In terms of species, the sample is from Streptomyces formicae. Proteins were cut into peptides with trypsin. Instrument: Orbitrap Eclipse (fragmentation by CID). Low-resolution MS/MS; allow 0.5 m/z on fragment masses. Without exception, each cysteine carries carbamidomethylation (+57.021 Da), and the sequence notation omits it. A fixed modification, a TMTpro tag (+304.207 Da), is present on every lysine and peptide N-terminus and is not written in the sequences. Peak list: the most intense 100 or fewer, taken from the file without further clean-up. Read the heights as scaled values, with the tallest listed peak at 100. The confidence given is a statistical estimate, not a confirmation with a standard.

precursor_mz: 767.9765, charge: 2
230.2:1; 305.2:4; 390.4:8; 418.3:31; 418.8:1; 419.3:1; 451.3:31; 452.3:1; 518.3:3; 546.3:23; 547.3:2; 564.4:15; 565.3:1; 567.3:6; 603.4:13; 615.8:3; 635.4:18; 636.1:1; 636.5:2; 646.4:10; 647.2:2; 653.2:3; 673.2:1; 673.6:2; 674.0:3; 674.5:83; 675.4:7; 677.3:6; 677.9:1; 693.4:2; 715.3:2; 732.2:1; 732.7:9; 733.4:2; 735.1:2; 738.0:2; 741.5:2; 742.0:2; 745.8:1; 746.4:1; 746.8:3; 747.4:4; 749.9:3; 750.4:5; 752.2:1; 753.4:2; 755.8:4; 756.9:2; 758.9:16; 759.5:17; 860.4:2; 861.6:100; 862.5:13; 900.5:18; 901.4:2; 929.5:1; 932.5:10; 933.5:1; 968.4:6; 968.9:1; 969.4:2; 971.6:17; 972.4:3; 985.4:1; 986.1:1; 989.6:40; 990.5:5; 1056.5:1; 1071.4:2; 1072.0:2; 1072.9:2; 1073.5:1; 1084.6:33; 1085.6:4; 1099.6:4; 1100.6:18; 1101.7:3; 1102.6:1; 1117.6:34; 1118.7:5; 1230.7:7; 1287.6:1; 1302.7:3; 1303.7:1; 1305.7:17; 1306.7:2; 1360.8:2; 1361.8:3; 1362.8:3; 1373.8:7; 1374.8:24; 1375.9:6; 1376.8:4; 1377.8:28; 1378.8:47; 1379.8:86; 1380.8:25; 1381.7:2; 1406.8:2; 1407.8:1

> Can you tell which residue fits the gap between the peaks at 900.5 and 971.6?
The observed gap, 71.1, agrees with the residue mass of alanine (A), 71.0.

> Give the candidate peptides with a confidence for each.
{"LQGAPEALK": "confident"}

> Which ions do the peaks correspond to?
a1+ = 390.4, b1+ = 418.3, y1+ = 451.3, y1+ M+1 = 452.3, a2+ = 518.3, b2+ = 546.3, y2+ = 564.4, y2+ M+1 = 565.3, b3+ = 603.4, y3+ = 635.4, a4+ = 646.4, b4+ = 674.5, b4+ M+1 = 675.4, y4-NH3+ = 747.4, b5-H2O+ = 753.4, p-H2O++ = 758.9, y5+ = 861.6, y5+ M+1 = 862.5, b6+ = 900.5, b6+ M+1 = 901.4, y6+ = 932.5, y6+ M+1 = 933.5, b7+ = 971.6, y7+ = 989.6, y7+ M+1 = 990.5, b8+ = 1084.6, b8+ M+1 = 1085.6, y8-H2O+ = 1099.6, y8-NH3+ = 1100.6, y8-NH3+ M+1 = 1101.7, y8+ = 1117.6, y8+ M+1 = 1118.7